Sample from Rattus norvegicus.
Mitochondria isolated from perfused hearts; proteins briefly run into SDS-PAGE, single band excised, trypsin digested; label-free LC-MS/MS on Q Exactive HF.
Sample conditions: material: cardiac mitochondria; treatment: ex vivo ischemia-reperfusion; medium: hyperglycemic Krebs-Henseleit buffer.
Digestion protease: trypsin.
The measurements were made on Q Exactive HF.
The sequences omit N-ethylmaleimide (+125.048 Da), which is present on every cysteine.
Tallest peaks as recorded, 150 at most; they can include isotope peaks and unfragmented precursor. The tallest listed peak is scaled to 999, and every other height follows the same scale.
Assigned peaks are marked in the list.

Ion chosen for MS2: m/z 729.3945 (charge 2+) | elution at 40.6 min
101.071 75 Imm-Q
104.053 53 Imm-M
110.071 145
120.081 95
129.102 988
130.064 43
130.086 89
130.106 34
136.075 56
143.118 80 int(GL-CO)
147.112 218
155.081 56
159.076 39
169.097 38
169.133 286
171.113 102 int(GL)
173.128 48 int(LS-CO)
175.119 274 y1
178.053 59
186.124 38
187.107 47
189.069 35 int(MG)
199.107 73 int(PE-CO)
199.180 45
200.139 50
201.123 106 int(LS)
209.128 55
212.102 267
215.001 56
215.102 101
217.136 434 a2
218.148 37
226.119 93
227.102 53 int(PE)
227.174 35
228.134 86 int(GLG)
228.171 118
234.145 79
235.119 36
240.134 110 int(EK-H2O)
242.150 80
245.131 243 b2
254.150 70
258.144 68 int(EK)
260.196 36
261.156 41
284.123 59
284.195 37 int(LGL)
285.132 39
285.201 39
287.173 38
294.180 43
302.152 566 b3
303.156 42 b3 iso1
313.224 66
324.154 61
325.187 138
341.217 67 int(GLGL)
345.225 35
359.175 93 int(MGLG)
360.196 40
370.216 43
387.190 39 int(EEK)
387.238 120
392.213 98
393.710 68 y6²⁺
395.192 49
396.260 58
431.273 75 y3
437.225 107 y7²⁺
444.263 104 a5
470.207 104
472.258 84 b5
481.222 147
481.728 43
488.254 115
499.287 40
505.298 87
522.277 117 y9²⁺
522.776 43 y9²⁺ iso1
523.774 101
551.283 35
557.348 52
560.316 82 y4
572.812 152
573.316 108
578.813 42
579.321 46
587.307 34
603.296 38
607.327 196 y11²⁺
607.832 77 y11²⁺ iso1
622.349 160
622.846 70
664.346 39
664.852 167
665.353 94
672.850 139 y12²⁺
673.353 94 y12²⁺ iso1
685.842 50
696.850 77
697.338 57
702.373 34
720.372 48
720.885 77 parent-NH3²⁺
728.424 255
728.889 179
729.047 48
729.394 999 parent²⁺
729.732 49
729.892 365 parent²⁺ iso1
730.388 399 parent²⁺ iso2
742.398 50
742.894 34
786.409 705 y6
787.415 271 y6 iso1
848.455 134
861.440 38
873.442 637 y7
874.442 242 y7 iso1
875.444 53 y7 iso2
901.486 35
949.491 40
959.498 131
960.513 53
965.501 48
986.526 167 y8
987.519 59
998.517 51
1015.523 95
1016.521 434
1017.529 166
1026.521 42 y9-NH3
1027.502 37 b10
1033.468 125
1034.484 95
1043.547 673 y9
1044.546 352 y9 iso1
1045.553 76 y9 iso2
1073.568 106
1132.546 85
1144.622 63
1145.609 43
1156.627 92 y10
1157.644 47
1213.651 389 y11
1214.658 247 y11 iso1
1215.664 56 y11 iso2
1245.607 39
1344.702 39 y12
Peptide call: IMGLGLSPEEKQR
How sure: secure
Not ruled out: none found
Modifications: none; Theoretical neutral mass: 1456.7708 Da; Mass error: +2.5 ppm; Backbone bonds with an ion: 10 of 12; Species: Rattus norvegicus; Precursor neutral mass: 1456.774 Da